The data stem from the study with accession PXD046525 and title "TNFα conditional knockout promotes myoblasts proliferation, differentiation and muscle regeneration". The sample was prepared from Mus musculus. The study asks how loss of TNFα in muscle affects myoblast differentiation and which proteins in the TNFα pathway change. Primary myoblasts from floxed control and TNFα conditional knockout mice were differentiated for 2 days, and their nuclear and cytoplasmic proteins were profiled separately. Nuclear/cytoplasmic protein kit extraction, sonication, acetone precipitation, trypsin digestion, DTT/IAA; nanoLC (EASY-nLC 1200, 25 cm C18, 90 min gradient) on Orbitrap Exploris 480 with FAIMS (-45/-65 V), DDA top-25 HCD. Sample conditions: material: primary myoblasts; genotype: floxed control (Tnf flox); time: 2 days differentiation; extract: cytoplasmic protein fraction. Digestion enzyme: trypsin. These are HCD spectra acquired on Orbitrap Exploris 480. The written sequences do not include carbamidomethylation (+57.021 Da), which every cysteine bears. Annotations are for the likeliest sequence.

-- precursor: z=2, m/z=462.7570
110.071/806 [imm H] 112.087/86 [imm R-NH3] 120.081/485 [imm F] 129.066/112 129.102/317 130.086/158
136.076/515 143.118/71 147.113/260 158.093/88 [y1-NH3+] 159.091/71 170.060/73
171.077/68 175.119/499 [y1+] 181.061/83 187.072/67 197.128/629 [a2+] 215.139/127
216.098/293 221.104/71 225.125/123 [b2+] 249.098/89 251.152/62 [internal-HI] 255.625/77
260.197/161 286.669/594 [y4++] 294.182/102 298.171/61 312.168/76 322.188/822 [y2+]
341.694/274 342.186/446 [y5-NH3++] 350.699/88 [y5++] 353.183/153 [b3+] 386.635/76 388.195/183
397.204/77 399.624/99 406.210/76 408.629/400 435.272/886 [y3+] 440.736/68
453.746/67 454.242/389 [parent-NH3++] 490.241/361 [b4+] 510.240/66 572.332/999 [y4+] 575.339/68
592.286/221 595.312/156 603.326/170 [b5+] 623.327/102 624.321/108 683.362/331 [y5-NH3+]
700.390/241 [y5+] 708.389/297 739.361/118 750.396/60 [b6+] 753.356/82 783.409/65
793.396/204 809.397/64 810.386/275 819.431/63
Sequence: (-17.03)-QLQHIFR (99%)
Modifications: cyclisation to pyroglutamate on the N-terminus
Calculated monoisotopic mass: 923.4977 Da
Matched intensity: 58%
Bonds covered: 5 of 6
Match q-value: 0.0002
Protein's organism: Mus musculus
Neutral mass: 923.499 Da
Order not shown by the fragments: Q1-L2